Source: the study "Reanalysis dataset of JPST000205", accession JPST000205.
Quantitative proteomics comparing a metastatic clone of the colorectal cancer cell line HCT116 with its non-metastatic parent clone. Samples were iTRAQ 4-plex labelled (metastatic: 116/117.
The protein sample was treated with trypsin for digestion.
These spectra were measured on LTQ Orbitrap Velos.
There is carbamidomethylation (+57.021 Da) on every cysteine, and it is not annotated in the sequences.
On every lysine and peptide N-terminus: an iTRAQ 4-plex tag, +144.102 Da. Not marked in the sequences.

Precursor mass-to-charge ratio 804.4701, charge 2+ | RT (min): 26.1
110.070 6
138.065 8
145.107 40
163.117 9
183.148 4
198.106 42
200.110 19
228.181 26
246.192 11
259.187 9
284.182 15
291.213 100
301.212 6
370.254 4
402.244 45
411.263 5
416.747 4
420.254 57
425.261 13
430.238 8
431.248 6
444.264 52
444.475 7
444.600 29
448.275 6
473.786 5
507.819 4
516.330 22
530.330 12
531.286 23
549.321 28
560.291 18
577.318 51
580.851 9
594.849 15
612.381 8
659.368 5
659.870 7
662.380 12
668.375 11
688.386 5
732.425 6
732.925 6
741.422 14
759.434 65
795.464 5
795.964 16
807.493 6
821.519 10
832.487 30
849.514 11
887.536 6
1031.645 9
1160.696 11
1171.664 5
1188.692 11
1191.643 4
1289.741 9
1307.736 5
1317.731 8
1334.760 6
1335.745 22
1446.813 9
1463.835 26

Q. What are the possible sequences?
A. RFEKPLEEK
Certainty: fairly high, 90%

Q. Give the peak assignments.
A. 291.213 -> y1 +K | 420.254 -> y2 +E | 662.380 -> y4 +LE | 759.434 -> y5 +P | 1307.736 -> y8 +FEK | 301.212 -> b1 +R | 448.275 -> b2 +F | 577.318 -> b3 +E | 849.514 -> b4 +K | 425.261 -> b4++ | 473.786 -> b5++ +P | 530.330 -> b6++ +L | 1188.692 -> b7 +E | 594.849 -> b7++ | 1317.731 -> b8 +E | 659.368 -> b8++ | 402.244 -> y2-H2O | 531.286 -> y3-H2O | 741.422 -> y5-H2O | 1289.741 -> y8-H2O | 431.248 -> b2-NH3 | 560.291 -> b3-NH3 | 832.487 -> b4-NH3 | 416.747 -> b4-NH3++ | 1171.664 -> b7-NH3 | 549.321 -> a3 | 821.519 -> a4 | 1160.696 -> a7 | 795.464 -> prec-H2O++ | 795.964 -> prec-NH3++ | 370.254 -> int. KP | 612.381 -> int. EKPL | 145.107 -> whole tag | 659.870 -> b8++ M+1

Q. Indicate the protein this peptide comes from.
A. SERPINE1 mRNA-binding protein 1 (SERBP1, Q8NC51), residues 137 to 145.

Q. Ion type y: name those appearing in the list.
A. y1, y2, y4, y5 and y8.